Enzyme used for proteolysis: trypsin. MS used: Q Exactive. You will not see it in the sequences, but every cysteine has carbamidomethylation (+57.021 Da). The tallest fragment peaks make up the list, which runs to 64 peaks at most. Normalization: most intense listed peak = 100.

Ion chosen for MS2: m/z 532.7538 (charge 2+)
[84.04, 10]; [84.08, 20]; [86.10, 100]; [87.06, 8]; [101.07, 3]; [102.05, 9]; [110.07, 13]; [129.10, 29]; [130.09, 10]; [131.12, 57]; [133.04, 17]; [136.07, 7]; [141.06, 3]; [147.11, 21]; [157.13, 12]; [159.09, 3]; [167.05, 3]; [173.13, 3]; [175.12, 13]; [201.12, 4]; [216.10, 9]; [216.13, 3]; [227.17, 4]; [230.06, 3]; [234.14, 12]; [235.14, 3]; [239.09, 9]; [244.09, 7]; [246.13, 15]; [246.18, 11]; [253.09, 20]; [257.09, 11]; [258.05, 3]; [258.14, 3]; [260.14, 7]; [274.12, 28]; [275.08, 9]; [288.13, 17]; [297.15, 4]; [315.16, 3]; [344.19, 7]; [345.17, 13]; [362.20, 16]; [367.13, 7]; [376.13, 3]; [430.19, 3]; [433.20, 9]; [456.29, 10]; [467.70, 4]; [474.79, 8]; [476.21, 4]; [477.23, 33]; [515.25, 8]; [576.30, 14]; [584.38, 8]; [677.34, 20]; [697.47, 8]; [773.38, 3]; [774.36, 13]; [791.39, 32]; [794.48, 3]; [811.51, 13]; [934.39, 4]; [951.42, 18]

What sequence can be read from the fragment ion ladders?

Taking the precursor at m/z 532.7538 with its charge of 2+, we get a neutral mass of 1063.493 Da.

The y series goes from the C-terminus, and its starting value is water plus a proton (19.018):
y1 147.11: +128.09 = K
y2 234.14: +87.03 = S
y3 362.20: +128.06 = Q
y4 477.23: +115.03 = D
y5 576.30: +99.07 = V
y6 677.34: +101.04 = T
y7 791.39: +114.05 = N
y8 951.42: +160.03 = C(+57.02)
Between the last y ion and the whole peptide (MH+): 113.08 = L/I

The match is LCNTVDQSK (calculated mass 1063.497 Da). Note that the steps do not separate L from I.

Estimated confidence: very strong, 99%
Ion assignments:
- immonium Q-NH3, 84.04
- immonium K-NH3, 84.08
- immonium L/I, 86.10
- immonium N, 87.06
- immonium Q, 101.07
- y1-H2O, 129.10
- y1-NH3, 130.09
- immonium C(cam), 133.04
- y1, 147.11
- internal TV-CO, 173.13
- internal TV, 201.12
- internal NT, 216.10
- y2-H2O, 216.13
- y2, 234.14
- internal DQ, 244.09
- a2, 246.13
- b2, 274.12
- internal CN, 275.08
- internal NTV-H2O, 297.15
- internal NTV, 315.16
- y3-H2O, 344.19
- y3-NH3, 345.17
- y3, 362.20
- internal CNT, 376.13
- internal NTVD, 430.19
- y8-NH3²⁺, 467.70
- y8²⁺, 476.21
- y4, 477.23
- y5, 576.30
- y6, 677.34
- y7-H2O, 773.38
- y7-NH3, 774.36
- y7, 791.39
- y8-NH3, 934.39
- y8, 951.42